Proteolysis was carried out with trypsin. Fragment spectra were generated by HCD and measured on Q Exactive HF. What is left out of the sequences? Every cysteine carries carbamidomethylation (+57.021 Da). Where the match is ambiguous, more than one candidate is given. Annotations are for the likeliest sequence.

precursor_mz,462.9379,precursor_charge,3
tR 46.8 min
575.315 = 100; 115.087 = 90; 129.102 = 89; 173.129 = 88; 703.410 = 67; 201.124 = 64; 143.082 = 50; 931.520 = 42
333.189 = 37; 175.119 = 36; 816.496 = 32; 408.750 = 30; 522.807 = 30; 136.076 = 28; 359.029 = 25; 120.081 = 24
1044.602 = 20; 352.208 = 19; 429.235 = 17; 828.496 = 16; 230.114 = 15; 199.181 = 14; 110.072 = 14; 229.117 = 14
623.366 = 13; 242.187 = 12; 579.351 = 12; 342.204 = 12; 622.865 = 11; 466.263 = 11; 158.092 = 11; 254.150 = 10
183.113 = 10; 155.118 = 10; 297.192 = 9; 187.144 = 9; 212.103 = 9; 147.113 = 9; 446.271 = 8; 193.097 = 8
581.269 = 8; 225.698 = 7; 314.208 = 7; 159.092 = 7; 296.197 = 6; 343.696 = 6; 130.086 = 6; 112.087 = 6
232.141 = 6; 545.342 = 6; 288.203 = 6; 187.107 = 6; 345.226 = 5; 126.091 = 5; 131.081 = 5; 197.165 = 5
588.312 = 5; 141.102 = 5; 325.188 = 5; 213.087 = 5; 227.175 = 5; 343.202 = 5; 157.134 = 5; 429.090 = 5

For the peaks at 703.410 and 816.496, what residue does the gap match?
The spacing of 113.086 matches leucine or isoleucine (L/I), whose residue mass is 113.084.

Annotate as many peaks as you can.
112.087 is immonium R-NH3, 115.087 is a2, 143.082 is b2, 158.092 is y1-NH3, 173.129 is int(SL-CO), 175.119 is y1, 183.113 is int(SL-H2O), 199.181 is int(LL-CO), 201.124 is int(SL), 212.103 is b3-H2O, 227.175 is int(LL), 229.117 is int(LD), 230.114 is b3, 232.141 is y2, 242.187 is int(IK), 296.197 is int(SLL-H2O), 314.208 is int(SLL), 325.188 is b4-H2O, 333.189 is y3, 342.204 is int(LLD), 343.202 is b4, 343.696 is y6-NH3++, 352.208 is y6++, 408.750 is y7++, 429.235 is int(SLLD), 466.263 is y8++, 522.807 is y9++, 575.315 is y5, 579.351 is y10++, 622.865 is y11++, 623.366 is y11++ M+1, 703.410 is y6, 816.496 is y7, 931.520 is y8, 1044.602 is y9

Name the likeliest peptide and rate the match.
1. AASLLDIKLETGR: 98%